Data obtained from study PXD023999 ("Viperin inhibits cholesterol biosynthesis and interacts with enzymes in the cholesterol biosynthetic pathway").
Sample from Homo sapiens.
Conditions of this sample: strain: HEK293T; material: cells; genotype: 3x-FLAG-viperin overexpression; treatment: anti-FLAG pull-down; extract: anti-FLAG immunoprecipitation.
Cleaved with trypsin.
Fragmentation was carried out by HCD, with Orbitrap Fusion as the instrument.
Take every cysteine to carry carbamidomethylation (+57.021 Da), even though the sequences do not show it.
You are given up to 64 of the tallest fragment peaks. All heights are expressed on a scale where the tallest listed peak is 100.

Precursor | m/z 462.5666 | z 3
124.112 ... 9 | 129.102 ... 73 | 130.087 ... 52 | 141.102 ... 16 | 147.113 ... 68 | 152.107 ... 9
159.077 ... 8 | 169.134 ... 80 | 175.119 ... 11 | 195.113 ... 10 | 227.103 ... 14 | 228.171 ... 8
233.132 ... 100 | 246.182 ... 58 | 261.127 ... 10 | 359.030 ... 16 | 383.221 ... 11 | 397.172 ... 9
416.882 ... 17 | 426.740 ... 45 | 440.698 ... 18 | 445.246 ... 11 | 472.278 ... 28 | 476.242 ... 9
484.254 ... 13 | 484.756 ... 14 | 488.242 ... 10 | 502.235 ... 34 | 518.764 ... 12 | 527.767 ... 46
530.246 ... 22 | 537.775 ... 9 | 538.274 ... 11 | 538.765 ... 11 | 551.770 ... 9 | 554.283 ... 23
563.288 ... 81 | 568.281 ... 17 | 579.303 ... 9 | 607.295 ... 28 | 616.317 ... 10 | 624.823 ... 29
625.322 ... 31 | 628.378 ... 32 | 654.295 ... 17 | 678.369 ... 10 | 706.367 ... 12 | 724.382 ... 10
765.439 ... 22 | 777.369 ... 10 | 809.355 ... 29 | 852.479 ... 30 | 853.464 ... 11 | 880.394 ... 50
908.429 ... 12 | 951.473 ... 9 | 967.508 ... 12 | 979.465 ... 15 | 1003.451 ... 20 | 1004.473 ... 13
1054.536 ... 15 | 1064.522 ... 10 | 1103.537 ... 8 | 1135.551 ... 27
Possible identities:
* M(+15.99)IASDSHRPEVK (prob. 99%)
Mods: oxidation on M1
Formula: C57H96N18O20S
Mass error: +0.8 ppm
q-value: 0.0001
Protein match: Bcl-2-associated transcription factor 1 (BCLAF1, Q9NYF8)
Protein positions: 537-548
Protein's organism: Homo sapiens
Neutral mass: 1384.678 Da
Order taken from the database: M1-I2, P9-E10
Labelled peaks:
  129.102 y_1-H2O
  130.087 y_1-NH3
  147.113 y_1
  159.077 AS internal
  227.103 PE internal
  228.171 y_2-H2O
  233.132 a_2
  246.182 y_2
  261.127 b_2
  383.221 y_6++
  426.740 y_7++
  472.278 y_4
  484.254 y_8++
  484.756 y_8++ 13C
  518.764 y_9-H2O++
  527.767 y_9++
  554.283 y_10-H2O++
  563.288 y_10++
  628.378 y_5
  765.439 y_6
  852.479 y_7
  967.508 y_8
  1054.536 y_9